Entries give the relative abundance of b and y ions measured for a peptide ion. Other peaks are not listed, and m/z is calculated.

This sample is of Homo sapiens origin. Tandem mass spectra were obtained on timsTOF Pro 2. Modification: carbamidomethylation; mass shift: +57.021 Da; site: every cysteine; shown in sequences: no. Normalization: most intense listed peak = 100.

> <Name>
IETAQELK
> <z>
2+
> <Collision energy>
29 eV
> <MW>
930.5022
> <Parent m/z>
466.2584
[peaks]
243.134 / 37 [b2]
260.197 / 51 [y2]
389.239 / 40 [y3]
517.298 / 47 [y4]
543.277 / 70 [b5]
588.335 / 99 [y5]
672.320 / 31 [b6]
689.383 / 100 [y6]
818.425 / 65 [y7]

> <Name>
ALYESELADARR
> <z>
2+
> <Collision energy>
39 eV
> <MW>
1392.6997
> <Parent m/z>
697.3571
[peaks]
348.192 / 64 [b3]
402.257 / 79 [y3]
477.234 / 88 [b4]
517.284 / 40 [y4]
564.266 / 100 [b5]
693.309 / 44 [b6]
701.405 / 41 [y6]
806.393 / 36 [b7]
830.448 / 55 [y7]
877.430 / 87 [b8]
917.480 / 52 [y8]
992.457 / 42 [b9]
1046.522 / 56 [y9]
1063.494 / 86 [b10]
1219.595 / 71 [b11]

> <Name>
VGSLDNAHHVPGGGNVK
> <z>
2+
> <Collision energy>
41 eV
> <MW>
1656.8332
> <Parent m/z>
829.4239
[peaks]
531.289 / 82 [y6]
628.341 / 100 [y7]
727.410 / 63 [y8]
794.379 / 89 [b8]
864.469 / 78 [y9]
931.438 / 31 [b9]
1001.528 / 67 [y10]
1030.506 / 52 [b10]
1072.565 / 67 [y11]

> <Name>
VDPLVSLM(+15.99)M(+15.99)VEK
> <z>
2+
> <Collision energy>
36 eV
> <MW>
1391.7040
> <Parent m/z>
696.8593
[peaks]
312.155 / 18 [b3]
425.239 / 22 [b4]
524.308 / 100 [b5]
611.340 / 45 [b6]
669.295 / 48 [y5]
782.379 / 44 [y6]
869.411 / 26 [y7]
968.479 / 32 [y8]
1081.563 / 16 [y9]
1178.616 / 12 [y10]

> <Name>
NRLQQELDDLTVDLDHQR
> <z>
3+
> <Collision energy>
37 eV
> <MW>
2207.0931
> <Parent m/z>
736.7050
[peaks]
303.178 / 62 [y2]
441.725 / 64 [y7(2+)]
492.249 / 100 [y8(2+)]
512.294 / 53 [b4]
548.791 / 65 [y9(2+)]
556.770 / 67 [b9(2+)]
640.353 / 48 [b5]
663.818 / 89 [y11(2+)]
668.347 / 65 [y5]
720.360 / 89 [y12(2+)]
769.395 / 31 [b6]
783.374 / 60 [y6]
882.443 / 57 [y7]
882.479 / 42 [b7]
983.490 / 18 [y8]
997.506 / 46 [b8]
1096.575 / 42 [y9]
1112.533 / 62 [b9]
1211.601 / 53 [y10]
1225.617 / 51 [b10]
1326.665 / 10 [b11]
1439.713 / 33 [y12]
1568.755 / 21 [y13]

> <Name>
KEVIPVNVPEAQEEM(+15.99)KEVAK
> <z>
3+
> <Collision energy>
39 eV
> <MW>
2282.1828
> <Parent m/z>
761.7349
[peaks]
258.145 / 46 [b2]
317.218 / 46 [y3]
357.213 / 18 [b3]
470.297 / 48 [b4]
490.242 / 67 [y8(2+)]
553.316 / 50 [b10(2+)]
554.271 / 43 [y9(2+)]
652.864 / 59 [b12(2+)]
666.419 / 41 [b6]
702.837 / 60 [y12(2+)]
721.391 / 18 [y6]
752.372 / 54 [y13(2+)]
780.461 / 41 [b7]
809.393 / 23 [y14(2+)]
850.434 / 31 [y7]
879.530 / 50 [b8]
907.454 / 70 [y16(2+)]
963.996 / 52 [y17(2+)]
979.477 / 35 [y8]
983.993 / 38 [b17(2+)]
1013.530 / 100 [y18(2+)]
1033.527 / 51 [b18(2+)]
1078.051 / 70 [y19(2+)]
1105.625 / 39 [b10]
1107.535 / 69 [y9]
1178.572 / 54 [y10]
1307.615 / 33 [y11]
1404.667 / 43 [y12]

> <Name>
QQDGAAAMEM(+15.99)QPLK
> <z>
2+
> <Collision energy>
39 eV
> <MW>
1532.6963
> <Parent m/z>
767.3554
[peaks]
260.197 / 56 [y2]
357.250 / 45 [y3]
500.210 / 49 [b5]
632.344 / 44 [y5]
642.284 / 100 [b7]
761.386 / 45 [y6]
892.427 / 49 [y7]
963.464 / 93 [y8]
1034.501 / 68 [y9]
1105.538 / 31 [y10]
1162.559 / 65 [y11]
1177.461 / 15 [b11]
1277.586 / 38 [y12]
1387.598 / 19 [b13]

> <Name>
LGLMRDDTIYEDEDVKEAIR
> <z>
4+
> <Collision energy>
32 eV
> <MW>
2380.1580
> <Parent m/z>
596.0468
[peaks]
488.283 / 45 [y4]
537.775 / 100 [y9(2+)]
602.296 / 61 [y10(2+)]
616.378 / 53 [y5]
654.319 / 69 [b11(2+)]
683.828 / 50 [y11(2+)]
715.446 / 91 [y6]
740.370 / 77 [y12(2+)]
801.392 / 43 [b7]
830.473 / 53 [y7]
902.440 / 68 [b8]
1015.524 / 47 [b9]
1047.488 / 36 [b18(2+)]
1074.543 / 35 [y9]
1203.585 / 40 [y10]

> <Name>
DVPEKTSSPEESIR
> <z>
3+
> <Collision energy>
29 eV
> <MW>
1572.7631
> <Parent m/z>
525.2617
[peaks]
504.278 / 100 [y4]
535.754 / 56 [b10(2+)]
567.293 / 63 [y10(2+)]
633.320 / 54 [y5]
680.341 / 62 [y12(2+)]
730.373 / 24 [y6]
757.373 / 41 [b7]
817.405 / 24 [y7]
904.437 / 50 [y8]
1005.485 / 43 [y9]
1070.500 / 6 [b10]
1133.580 / 37 [y10]

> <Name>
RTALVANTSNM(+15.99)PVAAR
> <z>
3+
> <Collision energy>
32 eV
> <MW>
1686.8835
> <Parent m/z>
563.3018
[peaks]
416.262 / 44 [y4]
442.277 / 36 [b4]
513.314 / 72 [y5]
541.346 / 100 [b5]
588.296 / 39 [b11(2+)]
612.383 / 45 [b6]
660.350 / 24 [y6]
726.426 / 26 [b7]
774.393 / 33 [y7]
827.473 / 34 [b8]
861.425 / 20 [y8]
914.505 / 31 [b9]
962.472 / 12 [y9]
1076.515 / 11 [y10]

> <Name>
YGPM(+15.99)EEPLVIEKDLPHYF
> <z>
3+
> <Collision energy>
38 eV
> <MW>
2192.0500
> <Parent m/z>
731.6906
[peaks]
329.150 / 44 [y2]
465.180 / 37 [b4]
466.208 / 64 [y3]
581.301 / 42 [y9(2+)]
594.223 / 38 [b5]
630.835 / 40 [y10(2+)]
676.345 / 64 [y5]
687.377 / 60 [y11(2+)]
723.265 / 100 [b6]
735.903 / 69 [y12(2+)]
759.363 / 34 [b13(2+)]
791.372 / 33 [y6]
815.905 / 46 [b14(2+)]
919.467 / 61 [y7]
932.961 / 48 [b16(2+)]
933.402 / 26 [b8]
986.990 / 44 [y16(2+)]
1032.471 / 62 [b9]
1048.510 / 40 [y8]
1161.594 / 27 [y9]
1274.597 / 31 [b11]

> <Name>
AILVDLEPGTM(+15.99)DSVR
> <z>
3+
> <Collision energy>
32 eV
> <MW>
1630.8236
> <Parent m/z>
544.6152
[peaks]
298.213 / 25 [b3]
361.219 / 61 [y3]
397.281 / 35 [b4]
439.705 / 100 [y8(2+)]
476.246 / 36 [y4]
504.227 / 65 [y9(2+)]
512.308 / 23 [b5]
623.282 / 31 [y5]
724.329 / 10 [y6]
754.435 / 50 [b7]
781.351 / 60 [y7]
878.404 / 81 [y8]
1007.446 / 20 [y9]
1120.530 / 33 [y10]
1235.557 / 19 [y11]

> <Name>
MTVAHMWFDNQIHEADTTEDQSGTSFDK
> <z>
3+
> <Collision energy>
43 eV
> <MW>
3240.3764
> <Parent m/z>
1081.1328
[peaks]
540.260 / 48 [b5]
654.309 / 73 [y6]
671.300 / 75 [b6]
741.341 / 65 [y7]
806.363 / 100 [b13(2+)]
869.400 / 45 [y8]
870.885 / 72 [b14(2+)]
906.403 / 76 [b15(2+)]
963.917 / 78 [b16(2+)]
984.427 / 65 [y9]
1004.448 / 27 [b8]
1119.475 / 9 [b9]
1193.009 / 52 [y21(2+)]
1286.049 / 63 [y22(2+)]
1351.569 / 77 [y23(2+)]
1361.577 / 59 [b11]
1474.661 / 36 [b12]
1501.629 / 46 [y14]

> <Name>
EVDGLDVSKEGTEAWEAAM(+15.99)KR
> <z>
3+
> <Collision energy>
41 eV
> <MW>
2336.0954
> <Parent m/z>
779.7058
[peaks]
401.167 / 24 [b4]
454.226 / 44 [y7(2+)]
554.266 / 29 [y9(2+)]
592.324 / 33 [y5]
629.278 / 17 [b6]
680.317 / 36 [b13(2+)]
721.366 / 26 [y6]
728.346 / 18 [b7]
761.870 / 70 [y13(2+)]
805.386 / 35 [y14(2+)]
854.920 / 100 [y15(2+)]
907.445 / 44 [y7]
912.433 / 44 [y16(2+)]
943.473 / 27 [b9]
944.434 / 11 [b18(2+)]
968.975 / 32 [y17(2+)]
978.483 / 35 [y8]
1055.000 / 49 [y19(2+)]